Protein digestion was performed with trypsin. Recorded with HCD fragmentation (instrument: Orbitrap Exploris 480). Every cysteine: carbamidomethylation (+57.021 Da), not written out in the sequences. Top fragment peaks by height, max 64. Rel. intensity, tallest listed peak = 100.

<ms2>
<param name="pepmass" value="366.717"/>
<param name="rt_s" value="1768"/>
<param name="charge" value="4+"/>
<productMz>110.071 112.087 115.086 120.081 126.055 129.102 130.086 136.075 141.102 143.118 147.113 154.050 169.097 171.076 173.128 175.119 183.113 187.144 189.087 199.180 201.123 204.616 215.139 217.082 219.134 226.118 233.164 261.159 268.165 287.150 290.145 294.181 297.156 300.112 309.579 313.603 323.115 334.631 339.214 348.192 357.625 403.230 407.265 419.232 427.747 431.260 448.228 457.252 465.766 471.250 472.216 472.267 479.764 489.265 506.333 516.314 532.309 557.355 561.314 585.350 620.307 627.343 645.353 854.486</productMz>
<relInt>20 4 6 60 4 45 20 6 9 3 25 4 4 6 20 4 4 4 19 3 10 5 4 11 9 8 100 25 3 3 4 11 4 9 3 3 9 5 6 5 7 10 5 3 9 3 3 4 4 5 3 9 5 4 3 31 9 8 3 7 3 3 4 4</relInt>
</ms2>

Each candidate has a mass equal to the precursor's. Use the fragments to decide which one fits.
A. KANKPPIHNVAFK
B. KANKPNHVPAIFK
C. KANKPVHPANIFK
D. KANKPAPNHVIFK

Candidate D. The b and y ions that match come to 3 for A, 3 for B, 4 for C and 7 for D.

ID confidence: almost certain, 99%
Peaks accounted for: 120.081 -> immonium F; 129.102 -> y1-H2O; 147.113 -> y1; 110.071 -> immonium H; 130.086 -> y1-NH3; 294.181 -> y2; 427.747 -> y7²⁺; 407.265 -> y3; 479.764 -> b9²⁺; 471.250 -> b9-NH3²⁺; 183.113 -> b2-NH3; 854.486 -> y7; 297.156 -> b3-NH3; 506.333 -> y4; 561.314 -> int. PNHVI; 419.232 -> y7-NH3²⁺; 448.228 -> int. PNHV